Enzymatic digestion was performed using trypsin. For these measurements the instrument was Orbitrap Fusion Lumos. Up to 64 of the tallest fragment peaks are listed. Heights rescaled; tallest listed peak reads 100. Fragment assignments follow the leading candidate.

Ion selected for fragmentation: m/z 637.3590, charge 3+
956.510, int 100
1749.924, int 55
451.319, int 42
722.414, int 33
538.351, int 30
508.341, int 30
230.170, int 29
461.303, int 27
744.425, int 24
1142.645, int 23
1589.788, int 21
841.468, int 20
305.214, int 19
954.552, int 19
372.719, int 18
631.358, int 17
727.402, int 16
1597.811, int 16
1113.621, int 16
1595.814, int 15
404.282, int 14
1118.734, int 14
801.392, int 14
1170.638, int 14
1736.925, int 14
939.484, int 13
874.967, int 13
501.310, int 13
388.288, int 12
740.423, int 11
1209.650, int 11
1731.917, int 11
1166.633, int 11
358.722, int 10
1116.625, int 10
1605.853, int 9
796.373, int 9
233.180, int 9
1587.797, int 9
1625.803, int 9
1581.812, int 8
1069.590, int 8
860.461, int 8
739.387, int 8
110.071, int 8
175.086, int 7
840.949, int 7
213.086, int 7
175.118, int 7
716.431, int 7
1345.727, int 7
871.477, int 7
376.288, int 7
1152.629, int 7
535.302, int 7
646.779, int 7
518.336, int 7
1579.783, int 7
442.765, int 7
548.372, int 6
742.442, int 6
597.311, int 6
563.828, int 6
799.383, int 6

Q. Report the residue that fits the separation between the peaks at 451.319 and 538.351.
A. The step is 87.032; serine (S) has residue mass 87.032 and matches it.

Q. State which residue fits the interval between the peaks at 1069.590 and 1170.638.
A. The spacing of 101.048 matches threonine (T), whose residue mass is 101.048.

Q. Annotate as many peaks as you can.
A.
* 956.510 = b6
* 451.319 = y1
* 722.414 = y3-H2O
* 538.351 = y2
* 744.425 = b4
* 1142.645 = a8
* 305.214 = whole tag
* 954.552 = y5
* 372.719 = b4^2+
* 631.358 = parent-H2O^3+
* 727.402 = b4-NH3
* 1170.638 = b8
* 939.484 = b6-NH3
* 501.310 = b2-NH3
* 740.423 = y3
* 1166.633 = y7
* 1069.590 = b7
* 213.086 = internal PD
* 716.431 = a4
* 1152.629 = b8-H2O
* 535.302 = b7^2+
* 518.336 = b2

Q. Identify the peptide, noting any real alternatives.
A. [TMTpro]-GRPEPDITW[Oxidation]SK[TMTpro] (prob. 90%)

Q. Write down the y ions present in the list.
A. y1, y2, y3, y5 and y7.

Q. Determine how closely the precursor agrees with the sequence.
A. Error -0.1 ppm vs. calculated m/z 637.3591.